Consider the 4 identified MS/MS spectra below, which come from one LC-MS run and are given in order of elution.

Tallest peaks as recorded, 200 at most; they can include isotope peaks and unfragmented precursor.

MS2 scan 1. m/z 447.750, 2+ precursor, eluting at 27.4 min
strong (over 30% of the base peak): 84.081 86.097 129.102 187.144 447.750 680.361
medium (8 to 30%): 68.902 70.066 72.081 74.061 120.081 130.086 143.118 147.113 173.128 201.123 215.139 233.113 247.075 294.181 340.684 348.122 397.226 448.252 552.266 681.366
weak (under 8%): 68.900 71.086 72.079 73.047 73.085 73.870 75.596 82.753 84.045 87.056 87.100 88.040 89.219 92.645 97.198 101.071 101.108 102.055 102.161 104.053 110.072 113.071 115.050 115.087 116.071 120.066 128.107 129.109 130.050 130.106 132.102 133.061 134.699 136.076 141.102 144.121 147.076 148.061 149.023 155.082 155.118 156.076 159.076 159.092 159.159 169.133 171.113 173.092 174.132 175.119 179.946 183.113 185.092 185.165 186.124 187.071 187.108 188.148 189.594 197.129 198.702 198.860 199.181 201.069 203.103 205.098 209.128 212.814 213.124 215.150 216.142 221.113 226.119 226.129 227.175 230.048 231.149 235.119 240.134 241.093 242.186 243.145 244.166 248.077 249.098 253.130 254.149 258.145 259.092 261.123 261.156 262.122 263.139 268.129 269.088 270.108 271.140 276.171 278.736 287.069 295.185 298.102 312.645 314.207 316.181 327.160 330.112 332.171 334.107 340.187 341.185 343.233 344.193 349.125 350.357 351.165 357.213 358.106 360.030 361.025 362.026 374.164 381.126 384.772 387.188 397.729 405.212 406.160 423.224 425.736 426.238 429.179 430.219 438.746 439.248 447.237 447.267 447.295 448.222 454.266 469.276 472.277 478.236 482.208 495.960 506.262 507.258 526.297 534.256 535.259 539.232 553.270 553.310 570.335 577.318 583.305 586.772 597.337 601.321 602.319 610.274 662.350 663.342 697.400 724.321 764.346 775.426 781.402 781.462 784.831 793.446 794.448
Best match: TLKEEFK [confident, 99%]
Modifications: none
Calculated monoisotopic mass: 893.4858 Da
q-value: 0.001
Explained peaks: 74.061 a1; 84.045 E-H2O immonium; 84.081 K-NH3 immonium; 86.097 L/I immonium; 87.100 L/I immonium 13C; 101.108 K immonium; 102.055 E immonium; 120.081 F immonium; 129.102 y1-H2O; 130.086 y1-NH3; 147.113 y1; 187.144 a2; 188.148 a2 13C; 197.129 b2-H2O; 215.139 b2; 216.142 b2 13C; 240.134 int(KE-H2O); 242.186 int(LK); 258.145 int(KE); 259.092 int(EE); 276.171 y2-H2O; 294.181 y2; 295.185 y2 13C; 332.171 y5-NH3++; 340.684 y5++; 341.185 y5++ 13C; 343.233 b3; 387.188 int(KEE); 397.226 y6++; 397.729 y6++ 13C; 405.212 y3-H2O; 406.160 int(EEF); 423.224 y3; 438.746 p-H2O++; 439.248 p-H2O++ 13C; 447.750 p++; 448.252 p++ 13C; 454.266 b4-H2O; 472.277 b4; 534.256 y4-H2O; 535.259 y4-H2O 13C; 552.266 y4; 553.270 y4 13C; 583.305 b5-H2O; 601.321 b5; 602.319 b5 13C; 662.350 y5-H2O; 680.361 y5; 681.366 y5 13C; 793.446 y6; 794.448 y6 13C

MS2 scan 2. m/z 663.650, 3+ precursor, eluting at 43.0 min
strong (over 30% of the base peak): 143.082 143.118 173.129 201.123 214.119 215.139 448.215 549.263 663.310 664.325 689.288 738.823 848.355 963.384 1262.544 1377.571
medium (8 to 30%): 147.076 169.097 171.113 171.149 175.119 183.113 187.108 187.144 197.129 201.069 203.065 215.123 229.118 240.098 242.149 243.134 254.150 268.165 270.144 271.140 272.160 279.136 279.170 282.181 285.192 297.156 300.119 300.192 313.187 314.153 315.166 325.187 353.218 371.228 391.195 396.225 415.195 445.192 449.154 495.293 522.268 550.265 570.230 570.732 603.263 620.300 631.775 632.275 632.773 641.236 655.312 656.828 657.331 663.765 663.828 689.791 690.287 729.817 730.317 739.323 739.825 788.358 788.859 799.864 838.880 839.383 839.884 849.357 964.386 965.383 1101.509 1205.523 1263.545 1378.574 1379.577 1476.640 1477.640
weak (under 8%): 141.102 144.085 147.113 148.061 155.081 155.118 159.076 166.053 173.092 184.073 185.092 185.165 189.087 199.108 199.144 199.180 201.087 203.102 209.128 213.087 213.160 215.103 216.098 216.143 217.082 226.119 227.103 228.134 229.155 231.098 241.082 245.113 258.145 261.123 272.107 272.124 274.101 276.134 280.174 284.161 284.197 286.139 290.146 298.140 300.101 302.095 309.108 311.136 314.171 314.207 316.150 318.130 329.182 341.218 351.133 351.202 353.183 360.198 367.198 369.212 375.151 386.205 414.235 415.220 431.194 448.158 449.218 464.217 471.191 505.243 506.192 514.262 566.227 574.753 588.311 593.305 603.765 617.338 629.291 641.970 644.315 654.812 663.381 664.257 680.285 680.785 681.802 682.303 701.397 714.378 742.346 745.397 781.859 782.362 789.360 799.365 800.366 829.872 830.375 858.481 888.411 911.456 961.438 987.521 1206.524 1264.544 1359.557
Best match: AAAVTVVDGK[+114.0429]DC[+125.0477]ATGTDR [confident, 99%]
Modifications: a diglycine remnant of ubiquitin on K10 and N-ethylmaleimide on C12
Calculated monoisotopic mass: 1987.9269 Da
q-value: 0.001
Explained peaks: 143.082 b2; 143.118 int(AV-CO); 144.085 b2 13C; 155.081 int(AT-H2O); 159.076 int(TG); 171.113 int(AV); 171.149 int(VV-CO); 173.092 int(AT); 173.129 int(VT-CO); 175.119 y1; 183.113 int(VT-H2O); 187.108 int(VD-CO); 189.087 int(TD-CO); 199.144 int(VV); 201.123 int(VT); 214.119 b3; 215.103 int(VD); 215.123 b3 13C; 216.098 y4-NH3++; 217.082 int(TD); 242.149 int(AAV); 254.150 int(AVT-H2O); 272.107 int(C[+125.0477]A-CO); 272.124 int(VDG); 272.160 int(AVT); 274.101 int(GTD); 282.181 int(VTV-H2O); 285.192 a4; 290.146 y2; 300.101 int(C[+125.0477]A); 300.192 int(VTV); 313.187 b4; 314.171 int(VVD); 371.228 int(AVTV); 375.151 int(TGTD); 391.195 y3; 396.225 b5-H2O; 414.235 b5; 415.195 int(DGK[+114.0429]); 415.220 int(TVVD); 448.215 y4; 449.218 y4 13C; 495.293 b6-H2O; 514.262 int(VDGK[+114.0429]); 549.263 y5; 550.265 y5 13C; 603.263 y9++; 603.765 y9++ 13C; 620.300 y6; 631.775 y10++; 632.275 y10++ 13C; 632.773 y10++ 13C2; 680.285 y11-H2O++; 680.785 y11-H2O++ 13C; 689.288 y11++; 689.791 y11++ 13C; 690.287 y11++ 13C2; 729.817 y12-H2O++; 730.317 y12-H2O++ 13C; 738.823 y12++; 739.323 y12++ 13C; 739.825 y12++ 13C2; 788.358 y13++; 788.859 y13++ 13C; 789.360 y13++ 13C2; 829.872 y14-H2O++; 830.375 y14-H2O++ 13C; 838.880 y14++; 839.383 y14++ 13C; 839.884 y14++ 13C2; 848.355 y7; 849.357 y7 13C; 888.411 y15++; 963.384 y8; 964.386 y8 13C; 965.383 y8 13C2; 1205.523 y9; 1206.524 y9 13C; 1262.544 y10; 1263.545 y10 13C; 1264.544 y10 13C2; 1359.557 y11-H2O; 1377.571 y11; 1378.574 y11 13C; 1379.577 y11 13C2; 1476.640 y12; 1477.640 y12 13C

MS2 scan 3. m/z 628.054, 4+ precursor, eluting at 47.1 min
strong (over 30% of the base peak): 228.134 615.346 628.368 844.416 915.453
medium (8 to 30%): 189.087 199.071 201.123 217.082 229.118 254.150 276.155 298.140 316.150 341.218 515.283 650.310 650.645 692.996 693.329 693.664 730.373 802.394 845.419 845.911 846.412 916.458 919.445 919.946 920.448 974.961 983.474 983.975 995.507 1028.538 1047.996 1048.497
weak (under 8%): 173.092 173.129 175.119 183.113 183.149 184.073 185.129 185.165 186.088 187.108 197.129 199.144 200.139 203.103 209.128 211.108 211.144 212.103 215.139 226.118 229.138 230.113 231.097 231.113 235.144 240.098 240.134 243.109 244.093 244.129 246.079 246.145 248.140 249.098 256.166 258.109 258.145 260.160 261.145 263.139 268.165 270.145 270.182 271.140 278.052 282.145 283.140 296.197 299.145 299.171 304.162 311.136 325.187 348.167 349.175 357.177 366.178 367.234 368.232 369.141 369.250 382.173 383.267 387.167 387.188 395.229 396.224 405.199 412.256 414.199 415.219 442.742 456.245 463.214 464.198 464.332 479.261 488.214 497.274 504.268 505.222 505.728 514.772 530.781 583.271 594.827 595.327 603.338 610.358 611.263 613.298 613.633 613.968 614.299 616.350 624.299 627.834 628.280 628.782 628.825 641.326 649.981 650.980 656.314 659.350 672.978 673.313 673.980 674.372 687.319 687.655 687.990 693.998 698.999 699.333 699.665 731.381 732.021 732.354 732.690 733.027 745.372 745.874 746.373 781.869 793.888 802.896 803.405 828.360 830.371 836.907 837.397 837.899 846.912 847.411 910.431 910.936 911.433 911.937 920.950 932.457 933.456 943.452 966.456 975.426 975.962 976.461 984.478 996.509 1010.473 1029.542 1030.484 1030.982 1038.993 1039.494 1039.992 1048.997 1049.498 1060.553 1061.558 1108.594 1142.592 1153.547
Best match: DTVVEQFSNGDEKKEEAVVEEK [confident, 99%]
Modifications: none
Calculated monoisotopic mass: 2508.1868 Da
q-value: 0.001
Explained peaks: 189.087 a2; 199.071 b2-H2O; 203.103 y3++; 217.082 b2; 258.145 y2-H2O; 270.182 int(AVV); 276.155 y2; 298.140 b3-H2O; 299.145 b3-H2O 13C; 316.150 b3; 357.177 int(VEQ); 387.188 y3-H2O; 405.199 y3; 415.219 b4; 456.245 int(VVEQ); 504.268 y4; 515.283 int(EKKE); 530.781 y9++; 594.827 y10++; 595.327 y10++ 13C; 603.338 y5; 613.298 y16+++; 613.633 y16+++ 13C; 613.968 y16+++ 13C2; 614.299 y16+++ 13C3; 659.350 y11++; 674.372 y6; 698.999 y18+++; 699.333 y18+++ 13C; 699.665 y18+++ 13C2; 732.021 y19+++; 732.354 y19+++ 13C; 732.690 y19+++ 13C2; 733.027 y19+++ 13C3; 745.372 y13++; 745.874 y13++ 13C; 746.373 y13++ 13C2; 793.888 y14-NH3++; 802.394 y14++; 802.896 y14++ 13C; 836.907 y15-H2O++; 837.397 y15-NH3++; 837.899 y15-NH3++ 13C; 845.911 y15++; 846.412 y15++ 13C; 846.912 y15++ 13C2; 847.411 y15++ 13C3; 910.431 y16-H2O++; 910.936 y16-H2O++ 13C; 911.433 y16-H2O++ 13C2; 911.937 y16-H2O++ 13C3; 919.445 y16++; 919.946 y16++ 13C; 920.448 y16++ 13C2; 920.950 y16++ 13C3; 932.457 y8; 933.456 y8 13C; 974.961 y17-NH3++; 983.474 y17++; 983.975 y17++ 13C; 984.478 y17++ 13C2; 1038.993 y18-H2O++; 1039.494 y18-H2O++ 13C; 1039.992 y18-H2O++ 13C2; 1047.996 y18++; 1048.497 y18++ 13C; 1048.997 y18++ 13C2; 1049.498 y18++ 13C3; 1060.553 y9; 1061.558 y9 13C

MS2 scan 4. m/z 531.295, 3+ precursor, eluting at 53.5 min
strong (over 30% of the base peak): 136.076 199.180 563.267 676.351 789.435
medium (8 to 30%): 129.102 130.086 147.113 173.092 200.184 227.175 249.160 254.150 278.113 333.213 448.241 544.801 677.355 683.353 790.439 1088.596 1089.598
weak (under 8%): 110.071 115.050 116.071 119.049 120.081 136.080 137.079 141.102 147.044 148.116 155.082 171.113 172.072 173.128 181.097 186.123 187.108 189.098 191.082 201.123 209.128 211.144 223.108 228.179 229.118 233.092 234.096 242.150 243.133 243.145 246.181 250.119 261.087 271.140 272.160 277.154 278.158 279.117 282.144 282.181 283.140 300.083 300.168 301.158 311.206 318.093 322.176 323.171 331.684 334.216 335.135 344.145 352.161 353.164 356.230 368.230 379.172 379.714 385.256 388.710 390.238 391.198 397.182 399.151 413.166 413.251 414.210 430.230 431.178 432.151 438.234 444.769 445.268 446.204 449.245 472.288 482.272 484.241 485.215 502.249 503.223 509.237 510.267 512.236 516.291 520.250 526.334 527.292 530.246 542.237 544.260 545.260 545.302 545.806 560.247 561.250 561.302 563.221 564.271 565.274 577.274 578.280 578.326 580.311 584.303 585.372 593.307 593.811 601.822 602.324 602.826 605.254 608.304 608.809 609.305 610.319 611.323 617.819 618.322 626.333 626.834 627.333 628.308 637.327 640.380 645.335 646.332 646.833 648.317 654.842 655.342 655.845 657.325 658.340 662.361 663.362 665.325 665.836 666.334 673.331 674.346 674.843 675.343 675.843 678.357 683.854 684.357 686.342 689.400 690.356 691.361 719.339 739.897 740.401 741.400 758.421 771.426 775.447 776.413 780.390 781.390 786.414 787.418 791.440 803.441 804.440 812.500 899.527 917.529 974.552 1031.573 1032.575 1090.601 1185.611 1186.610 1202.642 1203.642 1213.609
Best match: LIYNGK[+114.0429]ILDDSVK [confident, 99%]
Modifications: a diglycine remnant of ubiquitin on K6
Calculated monoisotopic mass: 1590.8617 Da
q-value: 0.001
Explained peaks: 129.102 y1-H2O; 130.086 y1-NH3; 136.076 Y immonium; 137.079 Y immonium 13C; 147.113 y1; 148.116 y1 13C; 172.072 int(NG); 187.108 int(SV); 199.180 a2; 200.184 a2 13C; 201.123 int(LD-CO); 227.175 b2; 228.179 b2 13C; 229.118 int(LD); 246.181 y2; 249.160 int(IY-CO); 250.119 int(YN-CO); 277.154 int(IY); 278.113 int(YN); 278.158 int(IY) 13C; 279.117 int(YN) 13C; 300.083 int(DDS-H2O); 300.168 int(GK[+114.0429]); 318.093 int(DDS); 333.213 y3; 334.216 y3 13C; 335.135 int(YNG); 344.145 int(LDD); 356.230 int(K[+114.0429]I); 390.238 b3; 391.198 int(IYN); 413.251 int(GK[+114.0429]I); 414.210 int(NGK[+114.0429]); 430.230 y4-H2O; 431.178 int(LDDS); 448.241 y4; 449.245 y4 13C; 516.291 y8++; 526.334 int(GK[+114.0429]IL); 527.292 int(NGK[+114.0429]I); 544.801 y9++; 545.260 y5-H2O; 545.302 y9++ 13C; 545.806 y9++ 13C2; 561.302 b5; 563.267 y5; 564.271 y5 13C; 565.274 y5 13C2; 577.274 int(YNGK[+114.0429]); 578.280 int(YNGK[+114.0429]) 13C; 593.307 y10-NH3++; 593.811 y10-NH3++ 13C; 601.822 y10++; 602.324 y10++ 13C; 602.826 y10++ 13C2; 658.340 y6-H2O; 674.346 y11-H2O++; 674.843 y11-NH3++; 675.343 y11-NH3++ 13C; 675.843 y11-NH3++ 13C2; 676.351 y6; 677.355 y6 13C; 678.357 y6 13C2; 683.353 y11++; 683.854 y11++ 13C; 684.357 y11++ 13C2; 739.897 y12++; 740.401 y12++ 13C; 771.426 y7-H2O; 775.447 a6; 786.414 b6-NH3; 787.418 b6-NH3 13C; 789.435 y7; 790.439 y7 13C; 791.440 y7 13C2; 803.441 b6; 804.440 b6 13C; 1031.573 y8; 1032.575 y8 13C; 1088.596 y9; 1089.598 y9 13C; 1090.601 y9 13C2; 1185.611 y10-NH3; 1186.610 y10-NH3 13C; 1202.642 y10; 1203.642 y10 13C

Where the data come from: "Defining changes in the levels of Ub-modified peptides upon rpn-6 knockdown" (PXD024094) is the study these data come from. The sample originates from Caenorhabditis elegans. Recorded for this sample: material: whole worms; genotype: wild type; time: day 5 of adulthood; extract: diGly (K-ε-GG) peptide enrichment; treatment: vector RNAi (control). The sample was digested using trypsin. Instrument used: Q Exactive HF. Fragmentation used: HCD.